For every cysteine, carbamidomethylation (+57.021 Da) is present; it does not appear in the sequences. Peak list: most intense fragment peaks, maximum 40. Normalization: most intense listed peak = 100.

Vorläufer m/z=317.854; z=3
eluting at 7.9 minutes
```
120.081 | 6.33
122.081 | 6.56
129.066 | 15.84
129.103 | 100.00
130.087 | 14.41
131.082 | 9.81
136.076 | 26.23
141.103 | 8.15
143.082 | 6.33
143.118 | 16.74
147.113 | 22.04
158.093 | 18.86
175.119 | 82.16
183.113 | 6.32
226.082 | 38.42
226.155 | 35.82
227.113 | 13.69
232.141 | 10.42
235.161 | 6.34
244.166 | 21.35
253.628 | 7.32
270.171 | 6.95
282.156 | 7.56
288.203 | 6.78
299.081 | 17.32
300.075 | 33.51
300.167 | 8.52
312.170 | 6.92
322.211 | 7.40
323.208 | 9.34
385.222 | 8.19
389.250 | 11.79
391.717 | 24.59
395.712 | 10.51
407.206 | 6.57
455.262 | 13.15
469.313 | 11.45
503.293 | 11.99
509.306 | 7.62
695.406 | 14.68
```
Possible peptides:
#1 RRSYTIR [95%]
Chemical formula: C40H70N16O11
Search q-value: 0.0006
From protein: Sperm protamine P1 (Prm1, P02319)
Position in protein: 41-47
Taxon: Mus musculus
Precursor neutral mass: 950.540 Da
Ion assignments: 136.076 is imm(Y); 158.093 is y(1)-NH3; 175.119 is y(1); 282.156 is b(4) 2+; 288.203 is y(2); 389.250 is y(3); 407.206 is internal-RSY

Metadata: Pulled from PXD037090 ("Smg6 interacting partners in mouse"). In terms of species, the sample is from Mus musculus. The sample: material: chromatoid body from testis; genotype: control (Smg6 floxed, Ngn3-Cre negative); extract: DDX4 immunoprecipitation (chromatoid body isolation). The peptides result from digestion with trypsin. Measured on LTQ Orbitrap Elite (HCD).